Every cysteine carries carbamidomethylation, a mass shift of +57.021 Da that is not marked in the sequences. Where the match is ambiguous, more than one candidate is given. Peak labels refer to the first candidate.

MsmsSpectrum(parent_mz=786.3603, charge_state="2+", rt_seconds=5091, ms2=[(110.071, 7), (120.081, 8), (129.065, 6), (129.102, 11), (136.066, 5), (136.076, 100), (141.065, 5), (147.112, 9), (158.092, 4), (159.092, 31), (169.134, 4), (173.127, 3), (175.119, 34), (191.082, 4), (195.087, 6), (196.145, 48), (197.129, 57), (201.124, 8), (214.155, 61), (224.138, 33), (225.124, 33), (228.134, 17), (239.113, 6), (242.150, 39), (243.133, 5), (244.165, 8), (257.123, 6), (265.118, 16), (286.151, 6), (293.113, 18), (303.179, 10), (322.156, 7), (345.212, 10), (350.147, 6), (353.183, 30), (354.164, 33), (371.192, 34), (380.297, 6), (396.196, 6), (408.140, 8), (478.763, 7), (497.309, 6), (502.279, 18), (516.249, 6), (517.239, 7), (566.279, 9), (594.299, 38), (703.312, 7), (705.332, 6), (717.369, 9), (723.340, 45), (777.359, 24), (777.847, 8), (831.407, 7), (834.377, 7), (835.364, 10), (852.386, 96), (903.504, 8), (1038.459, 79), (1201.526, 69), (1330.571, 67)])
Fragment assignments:
y1 175.119
y2 303.179
y4 594.299
y5 723.340
y6 852.386
y7 1038.459
y8 1201.526
y9 1330.571
b2 242.150
b3 371.192
y1-NH3 158.092
y2-NH3 286.151
y5-H2O 705.332
y6-H2O 834.377
y6-NH3 835.364
b2-H2O 224.138
b2-NH3 225.124
b3-H2O 353.183
b3-NH3 354.164
b4-H2O 516.249
b5-NH3 703.312
a2 214.155
precursor-H2O++ 777.359
precursor-NH3++ 777.847
internal LE 243.133
internal QQ 257.123
internal EY-CO 265.118
internal EY 293.113
internal YW-CO 322.156
internal YW 350.147
Imm-Y 136.076
Imm-W 159.092
Putative IDs:
1) QLEYWEEYQQR - confident
Molecular formula: C71H98N18O23 | Calculated mass: 1570.7052 Da | Share of listed intensity explained: 76% | Backbone bonds with an ion: 8 of 10 | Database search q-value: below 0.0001 | Order not shown by the fragments: Q1-L2, Y8-Q9

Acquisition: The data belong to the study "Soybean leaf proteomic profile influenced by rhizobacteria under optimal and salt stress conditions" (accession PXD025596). The origin of the sample is Glycine max. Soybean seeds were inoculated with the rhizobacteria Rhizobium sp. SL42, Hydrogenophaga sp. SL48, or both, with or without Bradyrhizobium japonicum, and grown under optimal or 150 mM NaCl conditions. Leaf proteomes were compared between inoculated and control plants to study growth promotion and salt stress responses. The sample: material: leaf; setting: growth chamber, vermiculite; time: 28 days after planting. Proteins were proteolysed with trypsin. Instrument of acquisition: Q Exactive HF.